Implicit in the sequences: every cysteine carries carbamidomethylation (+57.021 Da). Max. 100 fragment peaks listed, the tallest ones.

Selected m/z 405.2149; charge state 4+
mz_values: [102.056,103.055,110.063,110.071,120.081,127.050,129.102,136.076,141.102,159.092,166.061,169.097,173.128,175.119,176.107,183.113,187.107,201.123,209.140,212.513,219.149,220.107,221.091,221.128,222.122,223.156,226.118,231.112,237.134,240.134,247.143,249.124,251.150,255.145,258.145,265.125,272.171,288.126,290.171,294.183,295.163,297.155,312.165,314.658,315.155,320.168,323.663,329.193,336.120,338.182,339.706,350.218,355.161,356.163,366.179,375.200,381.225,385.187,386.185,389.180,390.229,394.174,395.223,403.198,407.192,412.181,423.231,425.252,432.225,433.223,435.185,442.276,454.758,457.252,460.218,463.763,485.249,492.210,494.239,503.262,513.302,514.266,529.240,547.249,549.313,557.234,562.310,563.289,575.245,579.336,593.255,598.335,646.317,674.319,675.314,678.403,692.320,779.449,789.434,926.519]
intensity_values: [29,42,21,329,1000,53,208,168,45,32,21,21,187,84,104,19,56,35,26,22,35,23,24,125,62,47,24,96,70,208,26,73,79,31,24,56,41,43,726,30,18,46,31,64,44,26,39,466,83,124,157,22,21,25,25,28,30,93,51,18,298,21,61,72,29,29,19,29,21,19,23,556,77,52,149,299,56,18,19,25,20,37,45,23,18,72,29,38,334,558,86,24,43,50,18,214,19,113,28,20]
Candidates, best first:
* EKYGDVFTVHLGPR (0.99)
PTMs: none
Monoisotopic mass: 1616.8311 Da
Mass error: -0.4 ppm
Backbone bonds with an ion: 10 of 13
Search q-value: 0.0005
Neutral mass: 1616.830 Da
Stretches of unproven order: E1-K2, Y3-D5
What each peak is:
120.08 → Imm-F
290.17 → y5^2+
579.34 → y5
442.28 → y4
329.19 → y3
575.25 → b5-18
110.07 → Imm-H
463.76 → y8^2+
390.23 → y7^2+
678.40 → y6
240.13 → b2-18
173.13 → internal TV-28
136.08 → Imm-Y
339.71 → y6^2+
460.22 → b4-18
221.13 → internal FT-28
338.18 → internal TVH
779.45 → y7
231.11 → internal FT-18
593.26 → b5
175.12 → y1
336.12 → internal YGD
251.15 → internal HL
454.76 → y8-18^2+
249.12 → internal FT
403.20 → b3-18
237.13 → internal VH
485.25 → internal FTVH
674.32 → b6-18
223.16 → internal HL-28
288.13 → b5-18^2+
272.17 → y2
201.12 → internal TV
219.15 → internal VF-28
255.15 → y2-17
312.17 → y3-17
381.23 → y7-18^2+
562.31 → y5-17
102.06 → a1
425.25 → y4-17
247.14 → internal VF
209.14 → internal VH-28
221.09 → internal YG
258.15 → b2
435.19 → internal YGDV
350.22 → internal VHL
513.30 → y9^2+
926.52 → y8
692.32 → b6
183.11 → internal TV-18

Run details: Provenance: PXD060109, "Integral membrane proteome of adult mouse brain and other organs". Taxonomy: Mus musculus. Sample conditions: genotype: wild type; material: intestine; extract: integral membrane fraction (carbonate-extracted); time: adult. Proteolysis: trypsin.